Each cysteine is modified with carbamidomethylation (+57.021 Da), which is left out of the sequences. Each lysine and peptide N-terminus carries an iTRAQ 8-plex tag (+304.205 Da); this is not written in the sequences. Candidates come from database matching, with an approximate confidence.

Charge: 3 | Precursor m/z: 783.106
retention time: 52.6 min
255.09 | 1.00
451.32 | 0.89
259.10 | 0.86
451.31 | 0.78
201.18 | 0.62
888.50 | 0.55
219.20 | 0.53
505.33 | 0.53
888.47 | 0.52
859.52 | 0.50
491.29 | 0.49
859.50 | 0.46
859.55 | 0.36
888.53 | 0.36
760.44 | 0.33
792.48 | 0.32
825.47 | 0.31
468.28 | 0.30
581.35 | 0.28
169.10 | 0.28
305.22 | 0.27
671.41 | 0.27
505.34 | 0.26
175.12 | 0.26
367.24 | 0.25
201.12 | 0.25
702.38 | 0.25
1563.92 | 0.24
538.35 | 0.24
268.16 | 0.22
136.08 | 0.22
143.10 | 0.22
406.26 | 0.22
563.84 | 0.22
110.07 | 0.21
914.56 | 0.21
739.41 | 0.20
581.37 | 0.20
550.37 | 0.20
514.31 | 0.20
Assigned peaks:
y1: 175.12
y8: 888.50
Leading candidate: AQQGQTLDSLLPEAFAVVR - low, 60%
Precursor neutral mass: 2346.296 Da

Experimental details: Sample source (organism): Arachis hypogaea. Recorded for this sample: run type: fraction series; material: shell; extract: high-pH reversed-phase peptide fraction; itraq channels: mixed treatment conditions. Cleavage enzyme: trypsin. Spectra were acquired on TripleTOF 5600.